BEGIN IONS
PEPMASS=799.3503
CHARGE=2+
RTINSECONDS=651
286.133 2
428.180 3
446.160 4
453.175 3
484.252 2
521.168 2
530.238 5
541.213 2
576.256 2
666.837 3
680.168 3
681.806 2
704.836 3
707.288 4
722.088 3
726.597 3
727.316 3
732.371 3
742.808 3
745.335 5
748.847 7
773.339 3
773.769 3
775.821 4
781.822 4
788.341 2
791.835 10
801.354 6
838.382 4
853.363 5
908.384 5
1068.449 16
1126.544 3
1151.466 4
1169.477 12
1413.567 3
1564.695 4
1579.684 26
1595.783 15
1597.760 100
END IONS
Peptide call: LADETSQYNGENEK
Certainty: 90%
Other contenders: none in contention
Mods: none | Molecular formula: C65H100N18O29 | Calculated mass: 1596.6904 Da | Precursor mass error: -2.7 ppm | Protein match: 1,3-beta-glucan synthase (PDIGIT_LOCUS12006, A0A9W4XSC3) | Residues: 933-946 | Organism: Periconia digitata | Neutral mass: 1596.686 Da | Cleavage: one end was not made by the enzyme
Peak assignments: 530.238 = b5; 576.256 = y5; 707.288 = y12(2+); 727.316 = b7-18; 742.808 = y13(2+); 745.335 = b7; 853.363 = y7; 908.384 = b8; 1068.449 = y9; 1151.466 = y10-18; 1169.477 = y10; 1413.567 = y12

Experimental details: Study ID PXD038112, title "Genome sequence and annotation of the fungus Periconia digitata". The material is from Periconia digitata. Conditions of this sample: strain: Y3 (CNCM I-4278); material: mycelium. Digestion of the proteins employed trypsin. MS used: timsTOF Pro.